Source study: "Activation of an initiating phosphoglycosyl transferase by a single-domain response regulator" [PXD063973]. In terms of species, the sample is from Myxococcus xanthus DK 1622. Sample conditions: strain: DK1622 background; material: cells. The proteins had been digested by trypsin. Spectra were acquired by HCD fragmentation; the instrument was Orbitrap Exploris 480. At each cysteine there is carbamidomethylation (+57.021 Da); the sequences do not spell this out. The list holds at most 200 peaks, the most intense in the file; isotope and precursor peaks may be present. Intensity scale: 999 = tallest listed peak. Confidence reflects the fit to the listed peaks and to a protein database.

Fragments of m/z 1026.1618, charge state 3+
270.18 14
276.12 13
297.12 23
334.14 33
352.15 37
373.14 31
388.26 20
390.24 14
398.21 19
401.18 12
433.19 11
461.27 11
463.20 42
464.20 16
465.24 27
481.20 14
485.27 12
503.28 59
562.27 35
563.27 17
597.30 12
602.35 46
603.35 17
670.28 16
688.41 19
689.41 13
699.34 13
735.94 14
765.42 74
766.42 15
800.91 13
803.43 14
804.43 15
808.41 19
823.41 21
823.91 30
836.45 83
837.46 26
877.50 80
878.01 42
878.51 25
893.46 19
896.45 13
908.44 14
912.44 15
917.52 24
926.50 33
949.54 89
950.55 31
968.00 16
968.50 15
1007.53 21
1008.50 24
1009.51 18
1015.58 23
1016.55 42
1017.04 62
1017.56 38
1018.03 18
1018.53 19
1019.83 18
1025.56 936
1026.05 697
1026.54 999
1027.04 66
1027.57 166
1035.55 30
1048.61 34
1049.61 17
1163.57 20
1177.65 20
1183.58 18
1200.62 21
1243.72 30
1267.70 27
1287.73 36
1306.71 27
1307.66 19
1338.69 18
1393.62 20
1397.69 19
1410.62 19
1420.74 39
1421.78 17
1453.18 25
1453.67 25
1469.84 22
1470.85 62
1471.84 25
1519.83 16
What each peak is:
y4	388.26
y5 +N[Deamidated]	503.28
y6 +V	602.35
y7 +Y	765.42
y8 +A	836.45
y9 +L	949.54
y10 +V	1048.61
y11 +E	1177.65
y12 +E	1306.71
y13 +N	1420.74
b3 +STY	352.15
b4 +I	465.24
b13	1410.62
b3-H2O	334.14
internal NEE	373.14
y7 iso1	766.42
y8 iso1	837.46
y9 iso1	950.55
y10 iso1	1049.61
Likeliest peptide: STYITDDTEQNAAFVNEEVLAYVN[Deamidated]GAIK 0.90
Chemical formula: C135H206N32O50; Precursor error: +2.4 ppm; Matched intensity: 14%; Bond coverage: 13 of 27; Protein: Peptidyl-dipeptidase A (MXAN_3581, Q1D6F2); Taxon: Myxococcus xanthus; Order taken from the database: S1-Y3, T5-A13, F14-V15, G25-K28